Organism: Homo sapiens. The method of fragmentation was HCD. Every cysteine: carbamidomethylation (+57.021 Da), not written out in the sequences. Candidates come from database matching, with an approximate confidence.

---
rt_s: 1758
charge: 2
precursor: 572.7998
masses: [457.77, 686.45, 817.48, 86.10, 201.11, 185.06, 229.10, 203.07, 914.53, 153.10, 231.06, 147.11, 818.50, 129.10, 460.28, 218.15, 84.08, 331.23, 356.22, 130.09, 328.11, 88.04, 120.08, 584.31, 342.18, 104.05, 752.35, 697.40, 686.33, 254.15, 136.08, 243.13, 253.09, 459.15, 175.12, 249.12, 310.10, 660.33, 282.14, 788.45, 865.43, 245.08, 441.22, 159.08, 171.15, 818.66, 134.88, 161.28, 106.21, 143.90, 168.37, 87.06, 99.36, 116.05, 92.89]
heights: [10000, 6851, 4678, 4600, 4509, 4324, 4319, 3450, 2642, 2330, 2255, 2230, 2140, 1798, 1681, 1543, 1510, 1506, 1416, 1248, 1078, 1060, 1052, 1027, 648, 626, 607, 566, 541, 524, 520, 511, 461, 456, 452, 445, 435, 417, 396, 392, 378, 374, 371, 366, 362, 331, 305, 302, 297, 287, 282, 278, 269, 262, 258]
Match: DDPMLLELAK 99%
Modifications: none
Intensity explained: 75%
Cleavages seen: 7 of 9
From protein: 116 kDa U5 small nuclear ribonucleoprotein component (EFTUD2, Q15029)
Residues: 954-963
Stretches of unproven order: none
Matched peaks: [(457.77, "y8^2"), (686.45, "y6"), (817.48, "y7"), (86.10, "imm. L/I"), (201.11, "int(PM-CO)"), (229.10, "int(PM)"), (203.07, "a2"), (914.53, "y8"), (231.06, "b2"), (147.11, "y1"), (129.10, "y1-H2O"), (460.28, "y4"), (218.15, "y2"), (84.08, "imm. K-NH3"), (331.23, "y3"), (356.22, "int(LLE)"), (130.09, "y1-NH3"), (328.11, "b3"), (88.04, "a1"), (342.18, "int(PML)"), (104.05, "imm. M"), (697.40, "int(PMLLEL)"), (243.13, "int(LE)"), (459.15, "b4"), (310.10, "b3-H2O")]